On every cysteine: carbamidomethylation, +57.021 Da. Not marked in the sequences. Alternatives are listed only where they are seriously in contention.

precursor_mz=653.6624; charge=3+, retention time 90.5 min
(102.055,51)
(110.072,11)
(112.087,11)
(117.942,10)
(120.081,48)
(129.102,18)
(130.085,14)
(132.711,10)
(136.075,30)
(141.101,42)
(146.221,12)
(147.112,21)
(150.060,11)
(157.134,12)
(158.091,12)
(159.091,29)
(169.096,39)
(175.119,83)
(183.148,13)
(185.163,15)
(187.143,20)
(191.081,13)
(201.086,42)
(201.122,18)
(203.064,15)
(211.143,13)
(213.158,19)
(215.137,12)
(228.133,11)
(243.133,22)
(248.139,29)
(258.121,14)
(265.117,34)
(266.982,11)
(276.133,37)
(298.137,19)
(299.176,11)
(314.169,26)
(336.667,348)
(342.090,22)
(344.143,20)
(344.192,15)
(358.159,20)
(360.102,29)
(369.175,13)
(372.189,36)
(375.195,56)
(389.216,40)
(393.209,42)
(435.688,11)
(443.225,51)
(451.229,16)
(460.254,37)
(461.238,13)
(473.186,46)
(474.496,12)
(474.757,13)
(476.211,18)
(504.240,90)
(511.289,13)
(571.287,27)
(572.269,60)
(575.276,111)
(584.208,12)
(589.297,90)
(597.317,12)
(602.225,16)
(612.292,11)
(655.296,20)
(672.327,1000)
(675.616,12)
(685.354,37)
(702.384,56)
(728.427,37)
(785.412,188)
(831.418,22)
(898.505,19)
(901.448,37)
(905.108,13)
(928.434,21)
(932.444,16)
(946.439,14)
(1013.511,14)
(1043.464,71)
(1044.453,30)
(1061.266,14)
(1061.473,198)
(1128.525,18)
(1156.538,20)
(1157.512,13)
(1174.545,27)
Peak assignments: 102.055: E immonium | 112.087: R-NH3 immonium | 120.081: F immonium | 141.101: int. PA-CO | 158.091: y_1-NH3 | 169.096: int. PA | 175.119: y_1 | 183.148: int. LP-CO | 201.086: int. AE | 211.143: int. LP | 215.137: int. EL-CO | 243.133: int. EL | 248.139: a_2 | 258.121: b_2-H2O | 276.133: b_2 | 298.137: int. PAE | 314.169: int. IAE | 336.667: y_6^2+ | 342.090: int. EDD-H2O | 344.143: int. DDI | 358.159: int. LED | 360.102: int. EDD | 369.175: int. PAEA | 372.189: b_3-NH3 | 375.195: y_3 | 389.216: b_3 | 393.209: y_7^2+ | 443.225: b_4-NH3 | 460.254: b_4 | 461.238: int. FIAE | 473.186: int. LEDD | 504.240: y_4 | 571.287: b_5-H2O | 572.269: b_5-NH3 | 575.276: y_5 | 589.297: b_5 | 655.296: y_6-NH3 | 672.327: y_6 | 685.354: b_6-NH3 | 702.384: b_6 | 785.412: y_7 | 831.418: b_7 | 898.505: y_8 | 928.434: b_8-H2O | 946.439: b_8 | 1013.511: y_9 | 1043.464: b_9-H2O | 1044.453: b_9-NH3 | 1061.473: b_9 | 1156.538: b_10-H2O | 1157.512: b_10-NH3 | 1174.545: b_10
Rank 1: QFIAELEDDILPAEAER (confidence 99%)
Calculated monoisotopic mass: 1957.9633 Da | Share of listed intensity explained: 84% | Bond coverage: 14 of 16 | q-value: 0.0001

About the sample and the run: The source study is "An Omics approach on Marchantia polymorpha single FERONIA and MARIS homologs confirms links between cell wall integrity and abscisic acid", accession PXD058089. Species: Marchantia polymorpha. The sample: run type: fraction series; material: thallus with rhizoids; pooled conditions: Tak-1, Tak-2, Mpfer-1, Mpmri-1; extract: strong cation exchange fractionation; fraction: SCX fraction 7. The digest was prepared with trypsin. Acquisition: HCD on Q Exactive Plus.